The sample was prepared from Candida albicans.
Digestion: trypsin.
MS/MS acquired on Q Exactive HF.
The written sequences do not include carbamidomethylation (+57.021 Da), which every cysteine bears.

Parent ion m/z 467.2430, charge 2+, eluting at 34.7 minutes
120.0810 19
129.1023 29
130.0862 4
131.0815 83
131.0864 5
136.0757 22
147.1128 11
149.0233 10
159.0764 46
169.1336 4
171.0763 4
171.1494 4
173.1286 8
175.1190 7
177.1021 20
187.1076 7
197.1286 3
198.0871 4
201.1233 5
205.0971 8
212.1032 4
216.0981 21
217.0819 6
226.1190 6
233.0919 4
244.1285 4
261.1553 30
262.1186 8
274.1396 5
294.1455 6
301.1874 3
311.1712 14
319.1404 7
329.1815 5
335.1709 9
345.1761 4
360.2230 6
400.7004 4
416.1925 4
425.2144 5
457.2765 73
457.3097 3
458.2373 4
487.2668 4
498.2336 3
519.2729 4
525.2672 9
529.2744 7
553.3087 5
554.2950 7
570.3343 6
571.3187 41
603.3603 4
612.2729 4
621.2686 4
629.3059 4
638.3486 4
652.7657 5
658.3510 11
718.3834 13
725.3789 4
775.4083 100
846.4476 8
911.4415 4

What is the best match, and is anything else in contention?
SAGFNPVNK (very strong)

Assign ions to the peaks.
147.1128 y1, 261.1553 y2, 360.2230 y3, 457.2765 y4, 571.3187 y5, 718.3834 y6, 775.4083 y7, 846.4476 y8, 159.0764 b2, 216.0981 b3, 129.1023 y1-H2O, 130.0862 y1-NH3, 244.1285 y2-NH3, 554.2950 y5-NH3, 198.0871 b3-H2O, 131.0815 a2, 458.2373 precursor-H2O²⁺, 169.1336 int(PV-CO), 177.1021 int(GF-CO), 197.1286 int(PV), 205.0971 int(GF), 212.1032 int(NP), 262.1186 int(FN), 311.1712 int(NPV), 319.1404 int(GFN), 416.1925 int(GFNP), 425.2144 int(NPVN), 120.0810 imm(F)

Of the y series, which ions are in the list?
y1, y2, y3, y4, y5, y6, y7 and y8.

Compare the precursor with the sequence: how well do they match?
Theory gives m/z 467.2431; the error is then -0.1 ppm.